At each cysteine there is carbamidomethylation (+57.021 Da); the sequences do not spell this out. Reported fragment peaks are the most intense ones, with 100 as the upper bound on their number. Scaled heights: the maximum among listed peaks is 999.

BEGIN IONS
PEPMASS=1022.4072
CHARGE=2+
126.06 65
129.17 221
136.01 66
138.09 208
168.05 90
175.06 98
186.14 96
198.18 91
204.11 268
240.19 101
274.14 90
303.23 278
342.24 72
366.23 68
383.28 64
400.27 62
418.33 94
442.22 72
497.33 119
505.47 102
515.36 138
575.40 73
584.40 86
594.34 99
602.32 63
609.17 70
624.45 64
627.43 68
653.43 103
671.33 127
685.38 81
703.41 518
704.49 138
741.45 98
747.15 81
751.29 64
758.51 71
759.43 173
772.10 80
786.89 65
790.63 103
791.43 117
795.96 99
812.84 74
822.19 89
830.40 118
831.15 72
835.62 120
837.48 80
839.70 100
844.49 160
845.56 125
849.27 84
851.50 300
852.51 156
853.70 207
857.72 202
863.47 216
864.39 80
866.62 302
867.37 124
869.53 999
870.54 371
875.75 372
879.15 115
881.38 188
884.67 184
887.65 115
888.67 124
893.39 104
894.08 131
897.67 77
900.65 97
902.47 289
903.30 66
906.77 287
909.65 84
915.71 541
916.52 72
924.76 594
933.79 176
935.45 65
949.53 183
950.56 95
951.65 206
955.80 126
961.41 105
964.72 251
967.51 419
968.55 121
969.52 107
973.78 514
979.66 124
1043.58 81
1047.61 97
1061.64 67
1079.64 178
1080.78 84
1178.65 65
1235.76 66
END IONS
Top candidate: TSSKES[+79.9663]S[+79.9663]PIPS[+79.9663]PTSDRK
Confidence: 65%
Competing matches: TS[+79.9663]SKESS[+79.9663]PIPS[+79.9663]PTSDRK, probability 10%; T[+79.9663]SSKESS[+79.9663]PIPS[+79.9663]PTSDRK, probability 10%; TSS[+79.9663]KESS[+79.9663]PIPS[+79.9663]PTSDRK, probability 5%
The fragments leave the site open.
Protein's organism: Homo sapiens
Neutral mass: 2042.800 Da
Interpreted peaks (best match): 303.23 -> y2 +RK, 418.33 -> y3 +D, 703.41 -> y6 +PTS, 967.51 -> y8 +PS[+79.9663], 867.37 -> b7, 129.17 -> y1-H2O, 400.27 -> y3-H2O, 869.53 -> y8-H3PO4, 1079.64 -> y10-H3PO4, 515.36 -> b5-H2O, 602.32 -> b6-H3PO4, 849.27 -> b7-H2O, 900.65 -> b16-H3PO4²⁺, 505.47 -> y4 or a5, 949.53 -> y8-H2O or b16²⁺, 973.78 -> precursor-H3PO4²⁺, 704.49 -> y6 13C, 968.55 -> y8 13C

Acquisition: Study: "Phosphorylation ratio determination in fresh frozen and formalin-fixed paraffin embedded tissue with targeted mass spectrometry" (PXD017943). The origin of the sample is Homo sapiens. The spectra were recorded on Orbitrap Fusion Lumos. Fragments were measured at unit resolution, so match them within 0.5 m/z.